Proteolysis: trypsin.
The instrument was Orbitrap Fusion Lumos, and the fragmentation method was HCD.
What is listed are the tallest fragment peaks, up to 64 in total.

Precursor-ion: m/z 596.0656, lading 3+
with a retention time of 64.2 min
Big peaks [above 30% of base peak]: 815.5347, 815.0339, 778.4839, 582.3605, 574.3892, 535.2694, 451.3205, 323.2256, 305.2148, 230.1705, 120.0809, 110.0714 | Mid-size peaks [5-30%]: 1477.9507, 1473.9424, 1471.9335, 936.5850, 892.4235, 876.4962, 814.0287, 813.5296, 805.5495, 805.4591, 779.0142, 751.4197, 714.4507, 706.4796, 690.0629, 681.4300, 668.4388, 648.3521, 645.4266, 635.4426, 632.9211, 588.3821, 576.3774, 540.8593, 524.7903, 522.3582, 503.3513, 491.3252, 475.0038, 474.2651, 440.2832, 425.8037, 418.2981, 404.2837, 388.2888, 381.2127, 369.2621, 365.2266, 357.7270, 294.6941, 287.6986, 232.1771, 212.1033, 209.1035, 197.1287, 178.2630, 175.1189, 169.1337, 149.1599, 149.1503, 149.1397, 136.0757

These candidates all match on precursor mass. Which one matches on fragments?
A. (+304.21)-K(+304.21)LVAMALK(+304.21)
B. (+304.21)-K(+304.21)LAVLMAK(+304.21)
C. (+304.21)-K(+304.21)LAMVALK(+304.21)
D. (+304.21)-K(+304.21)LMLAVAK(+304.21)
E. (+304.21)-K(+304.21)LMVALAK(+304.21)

Option E. Matched ions (b and y): 7 for A, 7 for B, 7 for C, 9 for D and 13 for E.

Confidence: 0.99
Ion assignments:
mz,ion
451.3205,y1
305.2148,cleaved tag
576.3774,b5^2+
491.3252,b3^2+
540.8593,b4^2+
522.3582,y2
706.4796,y4
635.4426,y3
632.9211,b6^2+
425.8037,b2^2+
805.5495,y5
668.4388,b7^2+
369.2621,b1^2+
936.5850,y6
Further peaks fit a co-eluting peptide: (+304.21)-VVAAC(+57.02)AMPVMK(+304.21)/3 at m/z 595.67, with b2 503.3513, b3 574.3892, y2 582.3605, b4 645.4266, y3 681.4300, y4 778.4839, b5 805.4591, b6 876.4962